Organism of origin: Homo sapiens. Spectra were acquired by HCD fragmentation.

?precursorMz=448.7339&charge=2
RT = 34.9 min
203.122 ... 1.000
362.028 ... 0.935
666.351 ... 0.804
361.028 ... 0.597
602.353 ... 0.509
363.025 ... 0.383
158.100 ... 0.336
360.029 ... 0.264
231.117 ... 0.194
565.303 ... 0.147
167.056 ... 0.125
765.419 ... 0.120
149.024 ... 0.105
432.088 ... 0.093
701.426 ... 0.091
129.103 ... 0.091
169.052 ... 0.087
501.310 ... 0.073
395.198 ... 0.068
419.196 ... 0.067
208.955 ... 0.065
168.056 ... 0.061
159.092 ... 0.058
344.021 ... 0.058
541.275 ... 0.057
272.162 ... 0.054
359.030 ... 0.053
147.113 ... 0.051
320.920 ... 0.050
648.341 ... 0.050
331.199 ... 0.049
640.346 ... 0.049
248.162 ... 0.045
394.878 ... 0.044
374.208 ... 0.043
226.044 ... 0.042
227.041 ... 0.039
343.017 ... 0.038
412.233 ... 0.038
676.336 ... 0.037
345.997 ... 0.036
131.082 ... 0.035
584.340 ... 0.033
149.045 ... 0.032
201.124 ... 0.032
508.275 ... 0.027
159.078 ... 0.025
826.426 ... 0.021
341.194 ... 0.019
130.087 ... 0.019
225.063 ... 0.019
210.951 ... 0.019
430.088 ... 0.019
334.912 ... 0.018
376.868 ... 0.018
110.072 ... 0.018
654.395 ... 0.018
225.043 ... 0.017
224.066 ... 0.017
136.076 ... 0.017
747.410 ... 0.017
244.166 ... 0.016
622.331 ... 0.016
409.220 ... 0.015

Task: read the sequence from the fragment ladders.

Neutral mass 895.453 Da (precursor m/z 448.7339, 2+).

Stepping through the y ions from the C-terminus, beginning from water plus a proton (19.018):
y1 147.113: +128.095 = K
y2 248.162: +101.049 = T
y3 395.198: +147.036 = M(+15.99)
y5 565.303: +170.105 = maybe A + V, or G + L/I; order not shown
y6 666.351: +101.048 = T
y7 765.419: +99.068 = V
End of the y ladder to MH+: 131.04 = M

Partial sequence: MVT[170.105]M(ox)TK.

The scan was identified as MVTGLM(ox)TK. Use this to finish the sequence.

GL accounts for the 170.105 gap (calc. 170.106).
The peptide's calculated mass is 895.451 Da.

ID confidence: confident
Explained peaks:
ion	m/z
y1-18	129.103
y1-17	130.087
y1	147.113
a2	203.122
b2	231.117
y2	248.162
internal-TGL	272.162
y3-64	331.199
y7-18^2	374.208
y3	395.198
internal-TGLM(ox)	419.196
y5	565.303
y6-64	602.353
y6-18	648.341
y6	666.351
y7-64	701.426
y7-18	747.410
y7	765.419